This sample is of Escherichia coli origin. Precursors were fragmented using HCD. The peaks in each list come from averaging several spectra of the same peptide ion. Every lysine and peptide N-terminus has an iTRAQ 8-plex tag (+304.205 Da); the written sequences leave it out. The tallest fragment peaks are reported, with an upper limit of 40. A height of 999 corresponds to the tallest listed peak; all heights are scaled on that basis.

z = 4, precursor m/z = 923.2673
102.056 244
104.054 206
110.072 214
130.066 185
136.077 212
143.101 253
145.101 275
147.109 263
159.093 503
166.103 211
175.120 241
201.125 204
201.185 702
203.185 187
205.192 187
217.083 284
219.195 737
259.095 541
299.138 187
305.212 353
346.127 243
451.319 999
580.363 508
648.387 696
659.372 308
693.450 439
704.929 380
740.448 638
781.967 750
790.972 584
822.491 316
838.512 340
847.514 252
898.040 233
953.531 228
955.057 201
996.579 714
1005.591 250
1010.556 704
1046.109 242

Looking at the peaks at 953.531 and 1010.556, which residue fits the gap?
Peak-to-peak difference 57.025; matches glycine (G), residue mass 57.021.

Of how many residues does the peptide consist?
Its length is 26 residues.

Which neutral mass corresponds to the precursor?
The m/z less the proton mass (1.00728), all multiplied by 4, is 3689.040 Da.

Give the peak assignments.
451.319 (y1), 580.363 (y2), 693.450 (y3), 822.491 (y4), 953.531 (y5), 1010.556 (y6), 648.387 (b6++), 704.929 (b7++), 740.448 (b8++), 790.972 (b9++), 847.514 (b10++), 898.040 (b11++), 955.057 (b13++), 1005.591 (b14++), 781.967 (b9-H2O++), 838.512 (b10-H2O++), 996.579 (b14-H2O++), 1046.109 (b15-H2O++), 201.125 (internal-TV), 217.083 (internal-SE), 259.095 (internal-EE), 346.127 (internal-SEE), 102.056 (immonium E), 104.054 (immonium M), 305.212 (tag ion)

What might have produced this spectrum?
KAMLQDIATLTGGTVISEEIGMELEK
Confidence: 0.99

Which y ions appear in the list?
y1, y2, y3, y4, y5 and y6.

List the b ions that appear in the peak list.
b6, b7, b8, b9, b10, b11, b13 and b14.